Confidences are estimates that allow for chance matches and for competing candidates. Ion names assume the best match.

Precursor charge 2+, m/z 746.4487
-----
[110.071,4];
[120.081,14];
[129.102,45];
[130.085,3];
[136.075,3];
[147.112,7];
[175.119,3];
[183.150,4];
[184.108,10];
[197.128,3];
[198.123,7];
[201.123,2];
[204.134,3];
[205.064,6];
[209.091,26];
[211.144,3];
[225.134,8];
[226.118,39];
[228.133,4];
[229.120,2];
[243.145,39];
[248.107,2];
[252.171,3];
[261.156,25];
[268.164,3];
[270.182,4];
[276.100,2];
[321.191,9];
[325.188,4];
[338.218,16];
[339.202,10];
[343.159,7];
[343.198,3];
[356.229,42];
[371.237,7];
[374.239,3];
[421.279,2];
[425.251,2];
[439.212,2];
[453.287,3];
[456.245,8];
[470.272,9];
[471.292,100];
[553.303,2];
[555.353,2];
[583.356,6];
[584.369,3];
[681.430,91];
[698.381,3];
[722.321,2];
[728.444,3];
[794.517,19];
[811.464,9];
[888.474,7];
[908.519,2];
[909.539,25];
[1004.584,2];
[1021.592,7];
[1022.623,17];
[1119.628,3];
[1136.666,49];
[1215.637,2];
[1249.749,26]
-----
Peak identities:
147.112  y(1) +K
204.134  y(2) +G
261.156  y(3) +G
374.239  y(4) +L
471.292  y(5) +P
681.430  y(7) +PL
794.517  y(8) +I
909.539  y(9) +D
1022.623  y(10) +I
1136.666  y(11) +N
1249.749  y(12) +I
243.145  b(2) +NK
356.229  b(3) +I
470.272  b(4) +N
583.356  b(5) +I
698.381  b(6) +D
811.464  b(7) +I
908.519  b(8) +P
129.102  y(1)-18
130.085  y(1)-17
225.134  b(2)-18
226.118  b(2)-17
338.218  b(3)-18
339.202  b(3)-17
1004.584  b(9)-17
183.150  int(IP-28)
201.123  int(ID-28)
211.144  int(IP)
228.133  int(IN)
229.120  int(ID)
268.164  int(PLG)
325.188  int(PLGG)
343.159  int(NID)
421.279  int(IPLP)
456.245  int(INID)
Proposed sequence: NKINIDIPLPLGGK
Match confidence: very strong, 99%
Elemental formula: C68H118N18O19
Calculated monoisotopic mass: 1490.8821 Da
Precursor mass error: +0.5 ppm
Intensity explained: 81%
Bonds covered: 12 of 13
Precursor neutral mass: 1490.883 Da

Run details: Peptides were generated by digestion with trypsin. Acquisition instrument: Q Exactive Plus.